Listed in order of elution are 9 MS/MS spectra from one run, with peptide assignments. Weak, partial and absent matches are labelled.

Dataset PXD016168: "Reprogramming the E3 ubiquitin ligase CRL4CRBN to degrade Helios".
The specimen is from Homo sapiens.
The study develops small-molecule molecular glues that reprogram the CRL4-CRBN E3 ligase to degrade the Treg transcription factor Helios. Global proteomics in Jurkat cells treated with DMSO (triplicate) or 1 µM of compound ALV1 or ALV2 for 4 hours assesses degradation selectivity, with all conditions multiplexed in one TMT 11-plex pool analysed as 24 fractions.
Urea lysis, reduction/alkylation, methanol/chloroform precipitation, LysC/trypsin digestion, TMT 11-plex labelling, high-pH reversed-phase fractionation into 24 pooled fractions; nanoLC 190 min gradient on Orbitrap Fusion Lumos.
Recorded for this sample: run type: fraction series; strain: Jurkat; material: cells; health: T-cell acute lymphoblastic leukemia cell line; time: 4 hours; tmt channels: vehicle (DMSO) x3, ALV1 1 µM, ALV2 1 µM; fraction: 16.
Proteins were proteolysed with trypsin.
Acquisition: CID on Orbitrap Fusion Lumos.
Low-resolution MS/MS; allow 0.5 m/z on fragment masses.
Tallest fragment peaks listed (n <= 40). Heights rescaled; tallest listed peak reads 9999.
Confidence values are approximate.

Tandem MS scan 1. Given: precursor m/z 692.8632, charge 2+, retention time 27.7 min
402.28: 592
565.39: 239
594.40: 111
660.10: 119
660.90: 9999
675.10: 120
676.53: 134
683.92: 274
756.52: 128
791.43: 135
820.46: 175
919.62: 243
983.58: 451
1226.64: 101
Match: (+229.16)-GDYPQ(+0.98)AM(+15.99)K(+229.16) (moderate)
Explained peaks: 402.28 is b2, 983.58 is y6, 683.92 is precursor-H2O++, 565.39 is b3, 820.46 is y5, 791.43 is b5, 594.40 is y3

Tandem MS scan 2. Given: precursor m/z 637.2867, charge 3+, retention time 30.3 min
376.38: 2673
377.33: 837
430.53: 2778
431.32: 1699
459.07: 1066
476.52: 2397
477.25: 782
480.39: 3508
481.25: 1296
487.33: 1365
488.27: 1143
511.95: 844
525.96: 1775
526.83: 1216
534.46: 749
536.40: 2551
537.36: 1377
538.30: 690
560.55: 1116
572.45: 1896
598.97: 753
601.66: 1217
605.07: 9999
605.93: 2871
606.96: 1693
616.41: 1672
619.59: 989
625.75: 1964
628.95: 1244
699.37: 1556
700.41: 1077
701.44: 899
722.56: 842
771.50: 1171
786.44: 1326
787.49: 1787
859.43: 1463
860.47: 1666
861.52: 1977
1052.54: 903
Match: (+229.16)-GENM(+15.99)NC(+57.02)VC(+57.02)YC(+57.02)K(+229.16) picked at isotope +1 (weak)
Explained peaks: 430.53 is y4++, 376.38 is y1, 536.40 is y2, 476.52 is b6++, 525.96 is b7++, 699.37 is y3, 859.43 is y4, 377.33 is y1 iso1

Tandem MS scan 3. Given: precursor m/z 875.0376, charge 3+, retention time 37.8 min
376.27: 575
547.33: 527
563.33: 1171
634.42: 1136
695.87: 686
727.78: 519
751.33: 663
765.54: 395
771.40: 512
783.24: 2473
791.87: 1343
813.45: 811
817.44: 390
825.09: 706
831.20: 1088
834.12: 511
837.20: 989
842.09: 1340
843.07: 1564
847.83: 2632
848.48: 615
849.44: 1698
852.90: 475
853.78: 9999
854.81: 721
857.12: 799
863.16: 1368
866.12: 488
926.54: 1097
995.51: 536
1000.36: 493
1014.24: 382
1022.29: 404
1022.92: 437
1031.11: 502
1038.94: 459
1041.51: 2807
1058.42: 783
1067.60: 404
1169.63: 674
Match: (+229.16)-SMDSYLN(+0.98)QSYGM(+15.99)DNHSGGGGGSR (very strong)
Explained peaks: 1041.51 is b7, 849.44 is y17++, 791.87 is y16++, 563.33 is b3, 634.42 is y8, 926.54 is b6, 813.45 is b5, 1169.63 is b8, 376.27 is y4, 995.51 is b15++, 547.33 is y7, 727.78 is y15++, 771.40 is y9, 1031.11 is y20++, 1000.36 is y11, 1038.94 is b16++, 1067.60 is b17++

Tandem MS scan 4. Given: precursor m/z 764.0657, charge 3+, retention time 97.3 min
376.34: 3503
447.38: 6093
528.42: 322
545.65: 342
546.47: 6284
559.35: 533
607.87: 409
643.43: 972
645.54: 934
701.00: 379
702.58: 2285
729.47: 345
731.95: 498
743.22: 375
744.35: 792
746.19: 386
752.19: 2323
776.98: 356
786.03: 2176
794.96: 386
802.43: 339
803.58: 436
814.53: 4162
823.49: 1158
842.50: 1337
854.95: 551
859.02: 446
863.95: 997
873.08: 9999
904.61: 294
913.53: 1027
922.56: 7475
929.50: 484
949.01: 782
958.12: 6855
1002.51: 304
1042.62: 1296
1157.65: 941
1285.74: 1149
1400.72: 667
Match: (+229.16)-EED(-18.01)GSLSLDGADSTGVVAK(+229.16) (weak); alternatively (+229.16)-EEDGS(-18.01)LSLDGADSTGVVAK(+229.16) (very weak); alternatively (+229.16)-EEDGSLS(-18.01)LDGADSTGVVAK(+229.16) (very weak); alternatively (+229.16)-E(-18.01)EDGSLSLDGADSTGVVAK(+229.16) (very weak)
Explained peaks (first sequence): 873.08 is b16++, 922.56 is b17++, 958.12 is b18++, 546.47 is y3, 447.38 is y2, 814.53 is b15-H2O++ or a6, 376.34 is y1, 702.58 is y5, 786.03 is b14-H2O++, 842.50 is b6, 1042.62 is b8, 823.49 is b15++, 1285.74 is b11, 913.53 is b17-H2O++, 863.95 is b16-H2O++, 643.43 is b11++, 1157.65 is b9, 645.54 is y4, 744.35 is b13++, 949.01 is b18-H2O++, 1400.72 is b12, 929.50 is b7, 803.58 is y6, 607.87 is b10++, 794.96 is b14++, 701.00 is b12++, 729.47 is b5, 528.42 is y3-H2O

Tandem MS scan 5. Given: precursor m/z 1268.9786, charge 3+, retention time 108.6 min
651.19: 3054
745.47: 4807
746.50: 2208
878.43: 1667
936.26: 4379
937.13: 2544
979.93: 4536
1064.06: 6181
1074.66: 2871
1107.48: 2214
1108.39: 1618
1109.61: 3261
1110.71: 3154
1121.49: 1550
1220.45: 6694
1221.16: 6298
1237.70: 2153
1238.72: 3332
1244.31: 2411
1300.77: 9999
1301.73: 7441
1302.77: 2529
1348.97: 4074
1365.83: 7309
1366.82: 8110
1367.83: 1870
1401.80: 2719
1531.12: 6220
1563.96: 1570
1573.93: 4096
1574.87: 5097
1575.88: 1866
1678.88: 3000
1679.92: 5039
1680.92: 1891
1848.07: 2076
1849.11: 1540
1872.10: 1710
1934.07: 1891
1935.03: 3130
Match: (+229.16)-VEEASPPAVQQPTDPASPTVATTPEPVGSDAGDK(+229.16) picked at isotope +1 (very weak)
Explained peaks: 1300.77 is y11, 1301.73 is y11 iso1, 1365.83 is b11 or b25++, 1220.45 is y23++, 745.47 is b5, 979.93 is y18++, 936.26 is y17++, 1573.93 is y14 or y30++, 1109.61 is b9, 651.19 is y11++, 1678.88 is b14, 1074.66 is y9, 1401.80 is y12, 746.50 is b5 iso1, 1237.70 is b10, 1934.07 is b17, 878.43 is y7, 1563.96 is b13, 1121.49 is y21++

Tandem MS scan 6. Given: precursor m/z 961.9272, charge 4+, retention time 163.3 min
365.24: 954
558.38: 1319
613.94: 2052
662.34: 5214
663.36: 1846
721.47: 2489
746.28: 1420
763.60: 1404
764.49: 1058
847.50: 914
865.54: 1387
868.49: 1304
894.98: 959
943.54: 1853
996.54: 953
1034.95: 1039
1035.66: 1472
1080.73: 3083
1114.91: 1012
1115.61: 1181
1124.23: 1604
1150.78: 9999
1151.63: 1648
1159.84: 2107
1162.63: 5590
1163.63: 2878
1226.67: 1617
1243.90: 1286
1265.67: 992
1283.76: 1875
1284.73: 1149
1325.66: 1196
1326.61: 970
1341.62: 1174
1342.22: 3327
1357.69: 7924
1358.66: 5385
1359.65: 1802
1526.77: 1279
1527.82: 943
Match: (+229.16)-QAEYFQDDMPESEEC(+57.02)ASAPAPVPQSSTPFSSPQ picked at isotope +1 (strong)
Explained peaks: 1150.78 is b18-H2O++, 1357.69 is b9, 1162.63 is y11, 662.34 is y6, 1080.73 is b16++, 1163.63 is y11 iso1, 721.47 is b4, 1159.84 is b18++, 613.94 is b8++, 663.36 is y6 iso1, 1226.67 is b8, 1124.23 is b17++, 558.38 is b3, 868.49 is b5, 1243.90 is b20++, 1526.77 is y15, 1341.62 is b22++ or y13-NH3, 996.54 is b6, 1527.82 is y15 iso1

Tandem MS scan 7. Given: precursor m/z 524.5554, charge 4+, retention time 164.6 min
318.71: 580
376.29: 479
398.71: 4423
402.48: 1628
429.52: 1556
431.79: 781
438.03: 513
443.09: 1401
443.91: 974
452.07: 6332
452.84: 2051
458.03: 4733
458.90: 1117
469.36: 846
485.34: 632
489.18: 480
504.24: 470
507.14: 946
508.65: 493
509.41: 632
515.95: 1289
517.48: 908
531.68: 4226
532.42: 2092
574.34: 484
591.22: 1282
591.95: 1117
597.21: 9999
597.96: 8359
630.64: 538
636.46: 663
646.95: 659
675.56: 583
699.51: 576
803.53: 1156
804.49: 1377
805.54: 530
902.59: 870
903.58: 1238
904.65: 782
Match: (+229.16)-ALAFNGVMFGDRPLK(+229.16) picked at isotope +1 (strong)
Explained peaks: 597.21 is y8++, 452.07 is b7++, 458.03 is y6++, 398.71 is y8+++, 531.68 is y7++, 402.48 is b6++, 429.52 is y5++, 591.22 is b9++, 803.53 is b6 or b13++, 517.48 is b8++, 902.59 is b7, 485.34 is b3, 489.18 is y2, 376.29 is y1

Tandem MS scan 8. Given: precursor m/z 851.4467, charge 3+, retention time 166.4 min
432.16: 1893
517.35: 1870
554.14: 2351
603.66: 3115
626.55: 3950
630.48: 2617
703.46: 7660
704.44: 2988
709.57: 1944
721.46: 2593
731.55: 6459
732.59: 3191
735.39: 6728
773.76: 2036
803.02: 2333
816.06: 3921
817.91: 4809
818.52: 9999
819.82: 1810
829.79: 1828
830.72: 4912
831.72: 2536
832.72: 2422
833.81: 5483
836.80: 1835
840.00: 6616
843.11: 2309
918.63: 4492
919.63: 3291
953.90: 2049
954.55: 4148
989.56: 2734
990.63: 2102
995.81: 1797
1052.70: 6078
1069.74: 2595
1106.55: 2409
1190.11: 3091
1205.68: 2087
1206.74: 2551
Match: (+229.16)-STVLTPMFVETQASQGTLQT(+27.99)R (moderate); alternatively (+229.16)-STVLTPMFVETQASQGT(+27.99)LQTR (very weak)
Explained peaks (first sequence): 703.46 is y6, 731.55 is b5, 817.91 is b13++, 918.63 is y8, 919.63 is y8 iso1, 732.59 is b5 iso1, 704.44 is y6 iso1, 989.56 is y9, 630.48 is b4, 1106.55 is b8, 990.63 is y9 iso1, 1205.68 is b9, 773.76 is b12-H2O++, 709.57 is b11-H2O++, 432.16 is y3, 517.35 is b3, 995.81 is b17-H2O++

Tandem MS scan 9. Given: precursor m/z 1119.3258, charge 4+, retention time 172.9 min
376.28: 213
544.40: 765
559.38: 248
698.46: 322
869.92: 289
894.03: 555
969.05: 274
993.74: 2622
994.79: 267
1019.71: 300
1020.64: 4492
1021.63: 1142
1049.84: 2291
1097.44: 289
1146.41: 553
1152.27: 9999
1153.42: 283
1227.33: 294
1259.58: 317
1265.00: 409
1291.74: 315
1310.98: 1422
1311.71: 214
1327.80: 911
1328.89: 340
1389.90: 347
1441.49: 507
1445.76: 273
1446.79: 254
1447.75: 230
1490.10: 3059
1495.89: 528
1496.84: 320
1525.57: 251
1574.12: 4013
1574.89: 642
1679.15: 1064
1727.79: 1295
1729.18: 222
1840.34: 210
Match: (+229.16)-SQVPGPPQPPLPAPPQQPAANHIFSQDNLGSQFSHMSLAR picked at isotope +1 (weak); alternatively (+229.16)-SQVPGPPQPPLPAPPQQPAAN(+0.98)HIFSQDNLGSQFSHMSLAR (very weak); alternatively (+229.16)-SQVPGPPQPPLPAPPQQPAANHIFSQ(+0.98)DNLGSQFSHMSLAR (very weak); alternatively (+229.16)-SQVPGPPQPPLPAPPQQPAANHIFSQDN(+0.98)LGSQFSHMSLAR (very weak)
Explained peaks (first sequence): 1152.27 is y32+++, 1020.64 is b8, 1574.12 is y29++, 1490.10 is y27++, 993.74 is y27+++, 1049.84 is y29+++, 1310.98 is y37+++, 1727.79 is y32++, 1021.63 is b8 iso1, 1679.15 is y31++, 1327.80 is b11, 544.40 is b3, 1495.89 is b13, 1441.49 is y26++, 1265.00 is y23++, 698.46 is b5, 1496.84 is b13 iso1, 1259.58 is y35+++, 1019.71 is y18++, 1227.33 is y34+++, 1525.57 is y28++